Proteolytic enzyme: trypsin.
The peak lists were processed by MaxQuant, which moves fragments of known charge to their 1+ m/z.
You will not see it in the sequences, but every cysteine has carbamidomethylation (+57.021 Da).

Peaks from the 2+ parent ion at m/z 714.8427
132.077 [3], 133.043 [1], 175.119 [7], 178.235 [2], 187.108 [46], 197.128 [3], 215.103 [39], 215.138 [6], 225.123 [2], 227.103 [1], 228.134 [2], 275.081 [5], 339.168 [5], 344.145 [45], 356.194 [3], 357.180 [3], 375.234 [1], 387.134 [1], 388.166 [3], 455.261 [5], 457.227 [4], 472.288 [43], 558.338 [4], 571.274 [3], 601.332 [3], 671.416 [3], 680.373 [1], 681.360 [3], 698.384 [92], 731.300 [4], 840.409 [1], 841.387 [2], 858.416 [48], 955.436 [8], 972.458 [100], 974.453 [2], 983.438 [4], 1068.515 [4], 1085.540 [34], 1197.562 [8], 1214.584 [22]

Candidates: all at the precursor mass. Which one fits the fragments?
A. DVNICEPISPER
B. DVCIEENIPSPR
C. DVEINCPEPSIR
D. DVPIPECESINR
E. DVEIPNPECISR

Candidate C, DVEINCPEPSIR. Number of matched b and y ions: 6 for A, 3 for B, 14 for C, 3 for D and 8 for E.

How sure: 99%
Fragment ions: 133.043 (imm(C(cam))), 175.119 (y1), 187.108 (a2), 215.103 (b2), 227.103 (internal PE), 228.134 (internal IN), 275.081 (internal NC), 339.168 (internal EIN-H2O), 344.145 (b3), 357.180 (internal EIN), 375.234 (y3), 387.134 (internal CPE), 388.166 (internal INC), 455.261 (y4-NH3), 457.227 (b4), 472.288 (y4), 571.274 (b5), 601.332 (y5), 680.373 (y6-H2O), 681.360 (y6-NH3), 698.384 (y6), 731.300 (b6), 840.409 (y7-H2O), 841.387 (y7-NH3), 858.416 (y7), 955.436 (y8-NH3), 972.458 (y8), 1068.515 (y9-NH3), 1085.540 (y9), 1197.562 (y10-NH3), 1214.584 (y10)